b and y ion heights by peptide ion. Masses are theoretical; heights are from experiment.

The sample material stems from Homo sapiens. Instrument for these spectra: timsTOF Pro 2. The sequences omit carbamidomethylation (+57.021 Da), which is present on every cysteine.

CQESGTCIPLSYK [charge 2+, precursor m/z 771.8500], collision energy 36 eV
  {289.096, 22} (b2)
  {310.176, 23} (y2)
  {397.208, 17} (y3)
  {418.139, 64} (b3)
  {505.171, 10} (b4)
  {510.292, 40} (y4)
  {562.193, 6} (b5)
  {607.345, 100} (y5)
  {663.240, 13} (b6)
  {720.429, 23} (y6)
  {823.271, 17} (b7)
  {880.460, 20} (y7)
  {936.355, 17} (b8)
  {981.507, 12} (y8)
  {1038.529, 9} (y9)
  {1125.561, 13} (y10)
  {1233.524, 5} (b11)
  {1254.604, 17} (y11)
  {1382.662, 6} (y12)
  {1396.587, 2} (b12)

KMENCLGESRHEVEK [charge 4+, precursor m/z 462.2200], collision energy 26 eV
  {389.185, 81} (b3)
  {442.733, 57} (y7^2)
  {503.228, 18} (b4)
  {504.266, 46} (y4)
  {507.254, 100} (y8^2)
  {525.223, 46} (b9^2)
  {535.765, 77} (y9^2)
  {663.259, 30} (b5)
  {1183.607, 18} (y10)

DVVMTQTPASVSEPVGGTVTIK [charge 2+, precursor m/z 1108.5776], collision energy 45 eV
  {314.171, 24} (b3)
  {361.245, 19} (y3)
  {445.212, 40} (b4)
  {460.313, 26} (y4)
  {546.259, 32} (b5)
  {618.382, 15} (y6)
  {674.318, 67} (b6)
  {675.404, 51} (y7)
  {774.472, 29} (y8)
  {775.365, 100} (b7)
  {871.525, 27} (y9)
  {872.418, 25} (b8)
  {943.455, 20} (b9)
  {1000.567, 25} (y10)
  {1030.487, 27} (b10)
  {1087.599, 27} (y11)
  {1129.556, 8} (b11)
  {1186.668, 18} (y12)
  {1216.588, 10} (b12)
  {1273.700, 13} (y13)
  {1345.630, 20} (b13)
  {1441.790, 21} (y15)
  {1542.837, 15} (y16)
  {1598.773, 7} (b16)

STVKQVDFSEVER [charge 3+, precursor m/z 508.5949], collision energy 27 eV
  {304.162, 30} (y2)
  {383.690, 55} (y6^2)
  {403.230, 30} (y3)
  {416.250, 28} (b4)
  {453.240, 49} (b8^2)
  {532.273, 100} (y4)
  {544.309, 44} (b5)
  {618.815, 43} (y10^2)
  {619.305, 72} (y5)
  {643.377, 36} (b6)
  {758.404, 42} (b7)
  {766.373, 64} (y6)
  {881.400, 33} (y7)
  {980.468, 23} (y8)
  {1108.527, 5} (y9)

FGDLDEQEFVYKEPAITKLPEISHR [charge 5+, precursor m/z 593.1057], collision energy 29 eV
  {312.178, 9} (y2)
  {320.124, 19} (b3)
  {369.698, 8} (y6^2)
  {399.210, 20} (y3)
  {426.240, 4} (y7^2)
  {433.208, 11} (b4)
  {490.288, 20} (y8^2)
  {512.294, 3} (y4)
  {540.812, 6} (y9^2)
  {548.235, 18} (b5)
  {597.354, 12} (y10^2)
  {632.872, 14} (y11^2)
  {641.337, 3} (y5)
  {677.278, 8} (b6)
  {681.399, 17} (y12^2)
  {738.389, 100} (y6)
  {745.920, 18} (y13^2)
  {800.862, 9} (b13^2)
  {805.336, 16} (b7)
  {809.967, 6} (y14^2)
  {849.388, 7} (b14^2)
  {851.473, 28} (y7)
  {884.907, 17} (b15^2)
  {891.499, 9} (y15^2)
  {934.379, 11} (b8)
  {979.568, 7} (y8)
  {1014.568, 9} (y17^2)
  {1079.089, 7} (y18^2)
  {1080.616, 11} (y9)
  {1180.516, 5} (b10)

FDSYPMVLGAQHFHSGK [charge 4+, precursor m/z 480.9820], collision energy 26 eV
  {263.103, 71} (b2)
  {291.166, 46} (y3)
  {350.135, 23} (b3)
  {420.709, 17} (y7^2)
  {428.225, 31} (y4)
  {456.228, 48} (y8^2)
  {484.738, 83} (y9^2)
  {513.198, 30} (b4)
  {541.281, 100} (y10^2)
  {575.294, 68} (y5)
  {590.815, 64} (y11^2)
  {610.251, 49} (b5)
  {656.335, 39} (y12^2)
  {704.861, 31} (y13^2)
  {712.353, 56} (y6)
  {741.291, 22} (b6)
  {840.360, 34} (b7)
  {840.411, 23} (y7)
  {911.448, 26} (y8)
  {968.470, 56} (y9)
  {1081.554, 33} (y10)
  {1311.663, 7} (y12)

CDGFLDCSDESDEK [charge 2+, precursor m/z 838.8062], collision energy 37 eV
  {276.065, 24} (b2)
  {276.155, 22} (y2)
  {333.086, 100} (b3)
  {391.182, 16} (y3)
  {478.214, 40} (y4)
  {480.155, 47} (b4)
  {593.239, 66} (b5)
  {607.257, 17} (y5)
  {708.266, 49} (b6)
  {722.284, 49} (y6)
  {809.316, 52} (y7)
  {868.296, 9} (b7)
  {955.328, 20} (b8)
  {969.347, 34} (y8)
  {1070.355, 13} (b9)
  {1084.374, 83} (y9)
  {1197.458, 31} (y10)
  {1199.398, 30} (b10)
  {1286.430, 25} (b11)
  {1344.526, 20} (y11)
  {1401.457, 18} (b12)
  {1401.547, 18} (y12)
  {1516.574, 6} (y13)

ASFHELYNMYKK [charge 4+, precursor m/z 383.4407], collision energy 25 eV
  {275.208, 82} (y2)
  {424.701, 58} (b7^2)
  {438.271, 39} (y3)
  {569.312, 100} (y4)
  {572.246, 59} (b5)
  {683.354, 49} (y5)
  {685.330, 47} (b6)
  {846.418, 83} (y6)
  {1088.544, 24} (y8)
  {1225.603, 48} (y9)

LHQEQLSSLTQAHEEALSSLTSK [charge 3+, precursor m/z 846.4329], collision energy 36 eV
  {335.193, 16} (y3)
  {379.209, 24} (b3)
  {462.233, 41} (b8^2)
  {737.376, 70} (b13^2)
  {749.394, 52} (b6)
  {751.378, 100} (y14^2)
  {801.897, 43} (b14^2)
  {807.920, 47} (y15^2)
  {836.426, 27} (b7)
  {894.952, 34} (y17^2)
  {935.504, 43} (y9)
  {1015.524, 31} (y19^2)
  {1064.547, 30} (y10)
  {1080.045, 41} (y20^2)
  {1144.074, 33} (y21^2)
  {1201.606, 40} (y11)

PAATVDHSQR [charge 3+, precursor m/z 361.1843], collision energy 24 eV
  {264.138, 9} (y4^2)
  {303.178, 15} (y2)
  {390.210, 29} (y3)
  {421.709, 18} (y7^2)
  {457.228, 19} (y8^2)
  {527.268, 36} (y4)
  {555.277, 13} (b6)
  {642.295, 100} (y5)
  {741.364, 15} (y6)
  {842.411, 52} (y7)

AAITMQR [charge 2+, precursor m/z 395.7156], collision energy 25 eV
  {303.178, 15} (y2)
  {434.218, 33} (y3)
  {535.266, 100} (y4)
  {648.350, 70} (y5)
  {719.387, 23} (y6)

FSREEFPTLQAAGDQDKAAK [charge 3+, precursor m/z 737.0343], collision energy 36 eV
  {416.712, 32} (y8^2)
  {487.749, 74} (y10^2)
  {532.309, 66} (y5)
  {551.778, 66} (y11^2)
  {554.277, 48} (b9^2)
  {608.320, 62} (y12^2)
  {618.306, 72} (b10^2)
  {649.294, 72} (b5)
  {653.825, 78} (b11^2)
  {660.367, 41} (y6)
  {689.344, 71} (b12^2)
  {707.370, 19} (y14^2)
  {775.394, 46} (y7)
  {796.362, 81} (b6)
  {832.416, 34} (y8)
  {903.453, 100} (y9)
  {974.490, 67} (y10)
  {994.463, 40} (b8)
  {996.477, 52} (b18^2)
  {1031.514, 47} (y19^2)
  {1102.549, 28} (y11)
  {1107.547, 34} (b9)
  {1215.633, 40} (y12)
  {1235.605, 38} (b10)